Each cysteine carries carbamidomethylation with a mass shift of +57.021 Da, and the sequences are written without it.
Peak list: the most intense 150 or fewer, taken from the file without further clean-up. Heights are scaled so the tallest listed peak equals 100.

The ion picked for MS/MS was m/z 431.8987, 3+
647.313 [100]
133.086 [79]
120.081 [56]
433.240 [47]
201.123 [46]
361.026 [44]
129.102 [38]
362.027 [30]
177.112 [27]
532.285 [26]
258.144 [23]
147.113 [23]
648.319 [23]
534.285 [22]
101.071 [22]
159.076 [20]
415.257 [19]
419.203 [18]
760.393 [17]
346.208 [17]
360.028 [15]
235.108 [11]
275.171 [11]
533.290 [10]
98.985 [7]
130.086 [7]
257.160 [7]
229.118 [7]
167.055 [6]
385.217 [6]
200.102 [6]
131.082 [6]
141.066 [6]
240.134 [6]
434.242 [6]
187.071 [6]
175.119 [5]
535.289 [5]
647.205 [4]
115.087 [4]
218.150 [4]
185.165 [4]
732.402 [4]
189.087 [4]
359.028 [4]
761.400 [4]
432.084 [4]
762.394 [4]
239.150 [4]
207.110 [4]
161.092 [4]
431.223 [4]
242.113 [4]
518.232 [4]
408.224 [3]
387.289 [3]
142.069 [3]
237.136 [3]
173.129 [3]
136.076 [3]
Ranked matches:
- DIRFDLTSAQK, 0.99
Mods: none
Backbone bonds with an ion: 8 of 10
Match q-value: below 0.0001
Protein: Metal-dependent hydrolase (CCNA_01406, A0A0H3C6G1)
Protein positions: 20-30
Organism: Caulobacter vibrioides
What each peak is: 101.071 (imm(Q)) | 120.081 (imm(F)) | 129.102 (y1-18) | 130.086 (y1-17) | 131.082 (internal-SA-28) | 141.066 (internal-SA-18) | 147.113 (y1) | 159.076 (internal-SA) | 161.092 (internal-TS-28) | 189.087 (internal-TS) | 200.102 (internal-AQ) | 201.123 (a2) | 229.118 (b2) | 257.160 (y2-18) | 258.144 (y2-17) | 275.171 (y2) | 346.208 (y3) | 385.217 (b3) | 419.203 (internal-RFD) | 532.285 (b4) | 533.290 (b4 13C) | 534.285 (y5) | 535.289 (y5 13C) | 647.313 (b5) | 648.319 (b5 13C) | 732.402 (a6) | 760.393 (b6) | 761.400 (b6 13C) | 762.394 (y7)

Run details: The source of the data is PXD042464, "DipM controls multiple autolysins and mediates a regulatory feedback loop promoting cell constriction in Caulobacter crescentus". The sample comes from Caulobacter vibrioides. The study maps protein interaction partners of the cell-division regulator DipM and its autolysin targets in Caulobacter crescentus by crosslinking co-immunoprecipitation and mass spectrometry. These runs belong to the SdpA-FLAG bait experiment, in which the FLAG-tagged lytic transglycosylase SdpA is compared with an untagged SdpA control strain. Conditions of this sample: strain: NA1000 derivative; material: cells; extract: anti-FLAG co-immunoprecipitation after formaldehyde crosslinking. Enzymatic digestion was performed using trypsin. Note that the data were acquired on Q Exactive Plus with HCD fragmentation.